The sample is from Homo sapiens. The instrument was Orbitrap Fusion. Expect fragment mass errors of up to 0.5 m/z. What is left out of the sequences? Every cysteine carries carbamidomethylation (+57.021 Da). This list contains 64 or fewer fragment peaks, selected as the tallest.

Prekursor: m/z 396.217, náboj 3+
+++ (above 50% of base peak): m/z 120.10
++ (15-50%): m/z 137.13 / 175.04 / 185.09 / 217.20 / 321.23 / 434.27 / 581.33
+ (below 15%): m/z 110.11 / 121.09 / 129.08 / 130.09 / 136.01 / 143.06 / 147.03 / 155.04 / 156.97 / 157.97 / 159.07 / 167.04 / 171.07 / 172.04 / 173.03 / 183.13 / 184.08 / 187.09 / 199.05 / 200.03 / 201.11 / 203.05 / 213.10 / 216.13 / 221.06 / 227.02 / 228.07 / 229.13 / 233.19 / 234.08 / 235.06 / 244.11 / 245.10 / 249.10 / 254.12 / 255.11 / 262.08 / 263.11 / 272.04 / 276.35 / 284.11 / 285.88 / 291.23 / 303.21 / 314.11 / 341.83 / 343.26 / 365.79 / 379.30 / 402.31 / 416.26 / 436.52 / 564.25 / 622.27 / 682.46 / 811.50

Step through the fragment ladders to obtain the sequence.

The neutral mass calculated from the precursor m/z 396.217 and charge 3+ is 1185.629 Da.

y ions read from the C-terminal end; the starting point is water plus a proton (19.018):
y? 185.09: +166.07 = a gap (residues unknown)
y? 321.23: +136.14 = a gap (residues unknown)
y? 434.27: +113.04 = L/I
y? 581.33: +147.06 = F
y? 682.46: +101.13 = T
y? 811.50: +129.04 = E
The last y ion falls 375.14 short of MH+, which corresponds to a gap (residues unknown)

These singly charged ions give only part of the sequence: {375.14}ETFL{136.14}{166.07}. I and L are not distinguished.

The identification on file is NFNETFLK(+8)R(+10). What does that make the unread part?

Gap 375.14 -> NFN (375.154)
Gap 136.14 -> K(+8) (136.109)
Gap 166.07 -> R(+10) (166.109)
Its calculated mass is 1185.626 Da, and the precursor gives 1185.629.

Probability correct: 99%
Identified fragments: 120.10 = immonium F, 167.04 = y1-H2O, 185.09 = y1, 234.08 = a2, 245.10 = b2-NH3, 262.08 = b2, 291.23 = y4 2+, 321.23 = y2, 341.83 = y5 2+, 416.26 = y3-H2O, 434.27 = y3, 581.33 = y4, 682.46 = y5, 811.50 = y6